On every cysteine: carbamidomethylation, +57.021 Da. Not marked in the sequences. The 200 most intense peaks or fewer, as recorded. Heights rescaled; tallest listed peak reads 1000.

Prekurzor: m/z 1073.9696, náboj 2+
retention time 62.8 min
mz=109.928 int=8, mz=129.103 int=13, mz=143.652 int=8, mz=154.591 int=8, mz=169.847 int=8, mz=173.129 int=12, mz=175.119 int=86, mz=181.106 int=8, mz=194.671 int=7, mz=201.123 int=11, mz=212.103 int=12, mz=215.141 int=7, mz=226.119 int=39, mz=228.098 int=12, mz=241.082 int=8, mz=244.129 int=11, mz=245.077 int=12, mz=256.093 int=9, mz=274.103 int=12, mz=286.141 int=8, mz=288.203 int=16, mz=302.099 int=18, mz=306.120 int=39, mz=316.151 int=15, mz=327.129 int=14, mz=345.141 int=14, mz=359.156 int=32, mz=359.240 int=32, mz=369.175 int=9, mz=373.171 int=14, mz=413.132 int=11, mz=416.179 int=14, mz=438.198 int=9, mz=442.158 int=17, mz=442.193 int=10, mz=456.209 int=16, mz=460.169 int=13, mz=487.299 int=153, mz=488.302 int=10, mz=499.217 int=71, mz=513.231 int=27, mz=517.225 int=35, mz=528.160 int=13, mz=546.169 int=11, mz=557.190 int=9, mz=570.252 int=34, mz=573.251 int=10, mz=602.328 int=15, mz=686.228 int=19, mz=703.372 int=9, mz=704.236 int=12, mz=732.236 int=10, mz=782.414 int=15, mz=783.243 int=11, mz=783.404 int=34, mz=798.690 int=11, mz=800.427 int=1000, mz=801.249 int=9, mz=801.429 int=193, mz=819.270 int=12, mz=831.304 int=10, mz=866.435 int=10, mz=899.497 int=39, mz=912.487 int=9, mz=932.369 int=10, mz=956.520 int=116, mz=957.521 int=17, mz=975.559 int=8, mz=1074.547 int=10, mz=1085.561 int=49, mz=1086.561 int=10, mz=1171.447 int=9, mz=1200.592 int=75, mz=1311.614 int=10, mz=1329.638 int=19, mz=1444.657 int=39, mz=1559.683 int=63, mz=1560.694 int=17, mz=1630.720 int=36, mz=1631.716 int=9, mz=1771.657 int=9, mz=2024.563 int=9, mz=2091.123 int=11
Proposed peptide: (+43.01)-SIDGTADDEDEGVPTDQAIR
Posterior probability: 99%
PTMs: carbamylation on the N-terminus; Precursor mass error: -2.4 ppm; Explained intensity: 83%; Precursor neutral mass: 2145.925 Da
Peak identities: y1 (175.119), y2 (288.203), y3 (359.240), y4 (487.299), y5 (602.328), y6 (703.372), y7 (800.427), y8 (899.497), y9 (956.520), y10 (1085.561), y11 (1200.592), y12 (1329.638), y13 (1444.657), y14 (1559.683), y15 (1630.720), b2 (244.129), b3 (359.156), b4 (416.179), b5 (517.225), y7-H2O (782.414), y7-NH3 (783.404), y12-H2O (1311.614), b2-H2O (226.119), b5-H2O (499.217), b6-H2O (570.252), internal-DE (245.077), internal-DGT-H2O (256.093), internal-DGT (274.103), internal-IDG (286.141), internal-ADD (302.099), internal-TDQ-H2O (327.129), internal-TDQ (345.141), internal-PTDQ (442.193), internal-PTDQA (513.231), y4 M+1 (488.302), y7 M+1 (801.429), y9 M+1 (957.521), y10 M+1 (1086.561), y14 M+1 (1560.694), y15 M+1 (1631.716)

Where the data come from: Sample from Homo sapiens. Sample details: material: T lymphocyte nuclei; extract: TiO2 phosphopeptide enrichment; silac mix: resting vs IL-2 stimulated 5 min. Cleavage enzyme: trypsin. Fragmentation was done with HCD.